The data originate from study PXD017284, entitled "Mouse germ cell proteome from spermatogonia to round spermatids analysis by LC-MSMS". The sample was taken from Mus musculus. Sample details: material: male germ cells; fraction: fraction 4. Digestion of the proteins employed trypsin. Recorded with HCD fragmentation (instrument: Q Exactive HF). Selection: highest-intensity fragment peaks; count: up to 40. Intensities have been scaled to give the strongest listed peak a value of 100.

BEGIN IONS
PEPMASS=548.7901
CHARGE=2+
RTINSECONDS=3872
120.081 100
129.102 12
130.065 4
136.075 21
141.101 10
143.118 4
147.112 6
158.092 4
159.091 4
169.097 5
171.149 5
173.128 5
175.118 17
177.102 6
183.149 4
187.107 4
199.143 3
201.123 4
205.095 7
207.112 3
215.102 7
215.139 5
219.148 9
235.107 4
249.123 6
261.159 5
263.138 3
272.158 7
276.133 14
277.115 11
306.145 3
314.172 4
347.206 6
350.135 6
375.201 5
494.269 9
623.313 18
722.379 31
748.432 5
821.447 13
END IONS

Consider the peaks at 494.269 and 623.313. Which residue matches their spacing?
The separation is 129.044, consistent with glutamate (E) at residue mass 129.043.

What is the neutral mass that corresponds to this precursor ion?
1095.566 Da, from (m/z − 1.00728) × 2.

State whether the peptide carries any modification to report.
Negative.

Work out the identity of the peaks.
y1 +R: 175.118
y4 +AFT: 494.269
y5 +E: 623.313
y6 +V: 722.379
y7 +V: 821.447
b3 +AGF: 276.133
b4 +V: 375.201
y1-NH3: 158.092
a4: 347.206
internal VV-CO: 171.149
internal GF-CO: 177.102
internal VV: 199.143
internal GF: 205.095
internal FT: 249.123
immonium F: 120.081

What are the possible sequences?
#1 AGFVVEAFTR: 99%

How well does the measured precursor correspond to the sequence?
By calculation the m/z is 548.7929, which means an error of -5.1 ppm.

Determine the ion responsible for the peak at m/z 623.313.
Ion: y5. m/z: 623.313. Corresponds to the last 5 residues (EAFTR), charge 1+.